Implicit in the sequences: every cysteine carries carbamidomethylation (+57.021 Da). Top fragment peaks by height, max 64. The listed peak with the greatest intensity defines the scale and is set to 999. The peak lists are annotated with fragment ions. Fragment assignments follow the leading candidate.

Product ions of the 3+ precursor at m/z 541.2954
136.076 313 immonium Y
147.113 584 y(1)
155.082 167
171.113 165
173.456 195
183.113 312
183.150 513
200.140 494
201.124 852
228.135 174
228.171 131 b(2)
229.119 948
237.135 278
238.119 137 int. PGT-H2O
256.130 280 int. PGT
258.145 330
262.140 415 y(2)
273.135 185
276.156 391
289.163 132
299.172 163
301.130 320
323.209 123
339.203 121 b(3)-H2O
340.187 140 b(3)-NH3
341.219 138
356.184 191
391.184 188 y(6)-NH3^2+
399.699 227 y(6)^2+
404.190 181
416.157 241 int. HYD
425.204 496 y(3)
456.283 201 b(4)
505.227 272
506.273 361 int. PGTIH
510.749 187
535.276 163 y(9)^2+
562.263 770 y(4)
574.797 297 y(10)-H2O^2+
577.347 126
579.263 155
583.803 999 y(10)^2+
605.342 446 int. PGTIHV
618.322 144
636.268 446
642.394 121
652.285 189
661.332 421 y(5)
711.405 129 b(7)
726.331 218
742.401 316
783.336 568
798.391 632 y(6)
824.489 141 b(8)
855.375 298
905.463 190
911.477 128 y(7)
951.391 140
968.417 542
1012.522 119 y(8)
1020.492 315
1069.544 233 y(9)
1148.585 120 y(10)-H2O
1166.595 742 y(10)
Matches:
* KVEVPGTIHVHYDK [very high, 99%]
Mods: none
Molecular formula: C74H116N20O21
Calculated mass: 1620.8624 Da
Error: +1.2 ppm
Matched intensity: 47%
Bonds covered: 11 of 13
Organism: Fusobacterium nucleatum
Precursor neutral mass: 1620.864 Da

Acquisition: Species of origin: Fusobacterium nucleatum subsp. nucleatum ATCC 23726. Digestion: trypsin. Data were collected with HCD fragmentation on Orbitrap Fusion.